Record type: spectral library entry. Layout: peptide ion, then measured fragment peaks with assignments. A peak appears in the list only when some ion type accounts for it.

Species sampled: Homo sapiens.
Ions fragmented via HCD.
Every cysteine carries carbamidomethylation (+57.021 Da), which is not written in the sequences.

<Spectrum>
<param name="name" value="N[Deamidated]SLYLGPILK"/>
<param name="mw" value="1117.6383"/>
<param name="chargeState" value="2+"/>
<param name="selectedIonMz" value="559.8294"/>
<masses>129.103 130.087 136.076 147.113 155.082 173.129 175.072 183.150 185.057 201.124 203.067 211.145 242.189 249.161 260.198 268.167 277.156 288.158 298.141 316.150 324.230 381.251 451.222 461.206 470.336 479.216 527.358 640.442 803.506 916.594</masses>
<heights>91 57 341 102 55 62 123 129 62 32 245 65 41 240 218 202 123 65 466 183 30 143 91 64 231 88 929 991 999 174</heights>
<ann>"y1-18" "y1-17" "imm. Y" "y1" "internal GP" "internal SL-28" "a2" "internal PI-28" "b2-18" "internal SL" "b2" "internal PI" "y2-18" "internal LY-28" "y2" "internal LGP" "internal LY" "a3" "b3-18" "b3" "internal PIL" "internal LGPI" "a4" "b4-18" "y4" "b4" "y5" "y6" "y7" "y8"</ann>
</Spectrum>
Match confidence: 99%

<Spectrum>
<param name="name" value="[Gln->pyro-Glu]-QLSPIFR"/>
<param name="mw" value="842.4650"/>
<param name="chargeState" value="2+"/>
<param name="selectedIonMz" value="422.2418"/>
<masses>120.082 175.120 183.150 197.129 211.145 225.124 266.667 305.162 312.157 322.189 391.198 435.276 532.327 619.357</masses>
<heights>29 381 370 209 72 107 922 52 183 999 52 595 894 111</heights>
<ann>"imm. F" "y1" "internal PI-28" "a2" "internal PI" "b2" "y4^2+" "y2-17" "b3" "y2" "b4-18" "y3" "y4" "y5"</ann>
</Spectrum>
Match confidence: 99%

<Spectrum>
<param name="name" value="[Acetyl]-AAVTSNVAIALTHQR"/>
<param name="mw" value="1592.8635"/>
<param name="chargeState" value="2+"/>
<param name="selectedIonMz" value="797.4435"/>
<masses>175.120 185.092 201.125 256.167 284.161 303.181 367.198 385.209 440.235 454.232 541.293 654.372 685.354 725.411 838.494 909.528 1008.609 1122.644 1209.677 1310.739</masses>
<heights>87 345 67 154 512 61 89 406 77 294 122 153 415 634 437 999 143 163 434 505</heights>
<ann>"y1" "b2" "internal VT" "a3" "b3" "y2" "b4-18" "b4" "y3" "b5-18" "y4" "y5" "b7" "y6" "y7" "y8" "y9" "y10" "y11" "y12"</ann>
</Spectrum>
Match confidence: 99%

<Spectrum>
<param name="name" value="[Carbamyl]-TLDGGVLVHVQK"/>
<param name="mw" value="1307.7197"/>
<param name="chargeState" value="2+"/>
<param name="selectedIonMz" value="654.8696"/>
<masses>101.071 110.071 117.066 129.102 130.086 145.061 147.113 209.139 214.119 228.134 229.118 230.077 237.134 240.134 257.160 258.145 275.171 327.202 329.145 336.202 343.160 350.218 365.193 373.171 374.239 430.192 449.286 487.214 511.298 526.297 610.367 723.451 822.518 879.543 936.562 1051.589 1164.671</masses>
<heights>106 424 149 290 182 606 260 177 95 107 132 125 313 669 161 310 286 100 195 94 118 279 105 128 339 145 226 277 999 95 410 536 138 159 498 744 134</heights>
<ann>"imm. Q" "imm. H" "a1" "y1-18" "y1-17" "b1" "y1" "internal VH-28" "internal GGV" "internal VQ" "internal LD" "internal DGG" "internal VH" "b2-18" "y2-18" "b2" "y2" "internal GGVL" "internal DGGV" "internal VHV" "internal LDGG" "internal LVH" "internal HVQ" "b3" "y3" "b4" "internal VLVH" "b5" "y4" "y10^2+" "y5" "y6" "y7" "y8" "y9" "y10" "y11"</ann>
</Spectrum>
Match confidence: 99%

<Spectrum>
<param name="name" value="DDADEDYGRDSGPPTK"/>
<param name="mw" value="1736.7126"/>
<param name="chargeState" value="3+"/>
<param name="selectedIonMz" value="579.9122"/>
<masses>129.103 147.113 203.066 231.062 245.077 284.088 302.099 345.214 442.267 457.740 539.269 586.322 596.784 652.298 661.305 709.814 718.819 745.334 754.339</masses>
<heights>97 65 507 742 70 76 183 48 95 47 458 160 335 92 617 54 928 84 999</heights>
<ann>"y1-18" "y1" "a2" "b2" "internal DE" "b3-18" "b3" "y3" "y4" "y9^2+" "y10^2+" "y6" "y11^2+" "y12-18^2+" "y12^2+" "y13-18^2+" "y13^2+" "y14-18^2+" "y14^2+"</ann>
</Spectrum>
Match confidence: 99%